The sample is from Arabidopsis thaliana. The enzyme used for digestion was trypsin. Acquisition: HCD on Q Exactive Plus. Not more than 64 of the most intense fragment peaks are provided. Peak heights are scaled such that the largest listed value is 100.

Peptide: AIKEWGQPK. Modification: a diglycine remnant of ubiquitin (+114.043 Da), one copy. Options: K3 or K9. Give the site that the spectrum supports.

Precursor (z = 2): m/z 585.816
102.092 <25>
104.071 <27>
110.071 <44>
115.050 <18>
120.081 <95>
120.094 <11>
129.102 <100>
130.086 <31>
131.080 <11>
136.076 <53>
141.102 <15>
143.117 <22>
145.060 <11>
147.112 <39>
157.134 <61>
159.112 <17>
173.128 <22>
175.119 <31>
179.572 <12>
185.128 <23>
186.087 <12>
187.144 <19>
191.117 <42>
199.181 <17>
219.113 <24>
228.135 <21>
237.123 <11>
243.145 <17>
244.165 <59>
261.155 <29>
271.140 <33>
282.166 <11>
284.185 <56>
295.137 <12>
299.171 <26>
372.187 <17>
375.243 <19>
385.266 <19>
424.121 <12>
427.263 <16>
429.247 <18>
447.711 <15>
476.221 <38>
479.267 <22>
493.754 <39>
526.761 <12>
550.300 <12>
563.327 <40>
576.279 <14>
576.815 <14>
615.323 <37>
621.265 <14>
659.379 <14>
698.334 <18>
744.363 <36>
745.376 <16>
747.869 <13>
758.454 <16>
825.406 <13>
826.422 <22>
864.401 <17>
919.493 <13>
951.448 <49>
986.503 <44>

Ion(s) y1+ at 147.112, y2+ at 244.165 and y5+ at 615.323: match for K3, no match for K9. The modification is located at K3, i.e. AIK(+114.04)EWGQPK.

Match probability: 0.99
Assigned peaks: 129.102 = y1-H2O+, 130.086 = y1-NH3+, 147.112 = y1+, 157.134 = a2+, 185.128 = b2+, 244.165 = y2+, 427.263 = b3+, 429.247 = y4+, 493.754 = y7++, 550.300 = y8++, 576.815 = p-H2O++, 615.323 = y5+, 744.363 = y6+, 986.503 = y7+